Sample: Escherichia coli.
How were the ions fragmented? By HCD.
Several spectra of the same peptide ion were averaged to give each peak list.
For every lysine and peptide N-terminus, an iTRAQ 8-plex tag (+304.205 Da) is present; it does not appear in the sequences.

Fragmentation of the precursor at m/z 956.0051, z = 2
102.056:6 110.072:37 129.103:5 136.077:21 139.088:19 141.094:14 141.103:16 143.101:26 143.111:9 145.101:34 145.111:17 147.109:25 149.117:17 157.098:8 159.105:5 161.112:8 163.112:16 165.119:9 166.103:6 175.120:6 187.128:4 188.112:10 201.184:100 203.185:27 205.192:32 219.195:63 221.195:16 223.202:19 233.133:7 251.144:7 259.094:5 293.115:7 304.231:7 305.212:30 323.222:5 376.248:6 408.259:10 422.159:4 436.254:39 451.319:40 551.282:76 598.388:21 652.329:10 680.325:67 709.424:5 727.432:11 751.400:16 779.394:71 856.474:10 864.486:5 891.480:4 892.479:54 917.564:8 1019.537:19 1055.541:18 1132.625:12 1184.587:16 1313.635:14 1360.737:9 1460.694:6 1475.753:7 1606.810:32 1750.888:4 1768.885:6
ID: MDEVIYEEFK
P(correct): 0.99
Not ruled out: none in contention
PTMs: only the fixed ones; Theoretical neutral mass: 1909.9957 Da; Species: Escherichia coli
Explained peaks:
102.06 imm. E
136.08 imm. Y
259.09 internal-EE
293.12 internal-YE
305.21 tag ion
408.26 a1
422.16 internal-YEE
436.25 b1
451.32 y1
551.28 b2
598.39 y2
652.33 a3
680.33 b3
709.42 y3-H2O
727.43 y3
751.40 a4
779.39 b4
856.47 y4
864.49 a5
892.48 b5
1019.54 y5
1055.54 b6
1132.63 y6
1184.59 b7
1313.64 b8
1360.74 y8
1460.69 b9
1475.75 y9